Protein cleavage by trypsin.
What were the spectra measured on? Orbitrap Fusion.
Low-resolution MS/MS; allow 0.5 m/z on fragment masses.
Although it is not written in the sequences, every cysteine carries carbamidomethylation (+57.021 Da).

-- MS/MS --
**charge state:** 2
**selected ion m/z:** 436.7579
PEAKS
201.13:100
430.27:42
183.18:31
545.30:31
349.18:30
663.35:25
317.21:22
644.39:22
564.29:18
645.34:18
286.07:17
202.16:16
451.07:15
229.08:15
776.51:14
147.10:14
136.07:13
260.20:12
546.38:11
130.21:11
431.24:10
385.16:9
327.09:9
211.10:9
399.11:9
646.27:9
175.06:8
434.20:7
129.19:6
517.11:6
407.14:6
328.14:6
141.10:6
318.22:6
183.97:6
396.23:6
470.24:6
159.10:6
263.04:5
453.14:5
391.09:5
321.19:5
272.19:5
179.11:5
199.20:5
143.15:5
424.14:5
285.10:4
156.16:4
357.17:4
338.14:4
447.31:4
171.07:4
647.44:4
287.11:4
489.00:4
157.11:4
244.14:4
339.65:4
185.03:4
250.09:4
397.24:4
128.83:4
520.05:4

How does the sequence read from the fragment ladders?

The precursor at m/z 436.7579 with charge 2+ has a neutral mass of 871.501 Da.

Series: y; read from: C-terminus; start: water plus a proton (19.018):
y1 147.10: +128.08 = K/Q
y2 260.20: +113.10 = L/I
y3 317.21: +57.01 = G
y4 430.27: +113.06 = L/I
y5 545.30: +115.03 = D
y6 644.39: +99.09 = V
What remains between the final y ion and the whole peptide (MH+)? 228.12 = a gap that fits D + L/I, or E + V, or M + P, or N + N (order open)

That gives {228.12}VDLGL(K/Q); these steps do not settle the rest. Each L may be isoleucine.

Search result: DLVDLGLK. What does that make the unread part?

DL weighs 228.111, for the gap of 228.12.
Its calculated mass is 871.501 Da, and the precursor gives 871.501.

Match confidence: 99%
Fragment assignments: y1-H2O+ at 129.19 | y1+ at 147.10 | a2+ at 201.13 | b2-H2O+ at 211.10 | b2+ at 229.08 | y2+ at 260.20 | y3+ at 317.21 | y4+ at 430.27 | y4+ isotope at 431.24 | y5+ at 545.30 | y5+ isotope at 546.38 | y6+ at 644.39